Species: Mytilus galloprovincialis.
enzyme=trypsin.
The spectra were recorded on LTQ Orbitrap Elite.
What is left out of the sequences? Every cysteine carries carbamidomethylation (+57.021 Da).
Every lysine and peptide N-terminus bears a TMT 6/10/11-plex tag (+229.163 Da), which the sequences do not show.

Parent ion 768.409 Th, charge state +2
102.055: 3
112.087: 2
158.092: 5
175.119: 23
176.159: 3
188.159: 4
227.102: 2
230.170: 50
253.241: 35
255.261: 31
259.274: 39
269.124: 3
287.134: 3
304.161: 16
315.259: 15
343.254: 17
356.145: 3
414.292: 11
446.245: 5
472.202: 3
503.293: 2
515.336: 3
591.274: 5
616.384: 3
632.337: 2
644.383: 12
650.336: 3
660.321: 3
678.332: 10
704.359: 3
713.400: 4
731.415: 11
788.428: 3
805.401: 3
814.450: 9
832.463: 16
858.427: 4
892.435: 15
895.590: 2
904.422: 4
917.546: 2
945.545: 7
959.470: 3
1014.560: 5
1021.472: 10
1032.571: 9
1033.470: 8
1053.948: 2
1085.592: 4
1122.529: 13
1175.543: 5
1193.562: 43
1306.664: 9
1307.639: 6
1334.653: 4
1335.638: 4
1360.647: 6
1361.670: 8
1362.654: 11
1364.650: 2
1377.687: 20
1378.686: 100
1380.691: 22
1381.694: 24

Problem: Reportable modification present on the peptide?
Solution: No, nothing to report.

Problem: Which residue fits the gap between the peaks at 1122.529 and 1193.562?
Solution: The gap is 71.033, which matches alanine (A), residue mass 71.037.

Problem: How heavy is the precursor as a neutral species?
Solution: 1534.803 Da, obtained as 2 × (m/z − 1.00728).

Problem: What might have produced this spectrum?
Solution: IATESTLSAEER
Reliability: firm

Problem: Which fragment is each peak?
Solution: 230.170 (cleaved tag), 1193.562 (y11), 175.119 (y1), 343.254 (b1), 304.161 (y2), 832.463 (b6), 892.435 (y8), 315.259 (a1), 1122.529 (y10), 644.383 (b4), 414.292 (b2), 731.415 (b5), 1021.472 (y9), 1032.571 (b8), 814.450 (b6-H2O), 945.545 (b7), 1175.543 (y11-H2O), 591.274 (y5), 1014.560 (b8-H2O), 158.092 (y1-NH3), 1085.592 (b9-H2O), 713.400 (b5-H2O), 515.336 (b3), 616.384 (a4), 805.401 (y7), 102.055 (imm. E), 287.134 (y2-NH3), 704.359 (y6), 112.087 (imm. R-NH3), 917.546 (a7)
Likely co-fragmented peptide: SEMTPEELSQR (2+), giving 446.245 (b2), 503.293 (y4), 632.337 (y5), 678.332 (b4), 858.427 (y7), 904.422 (b6), 1033.470 (b7)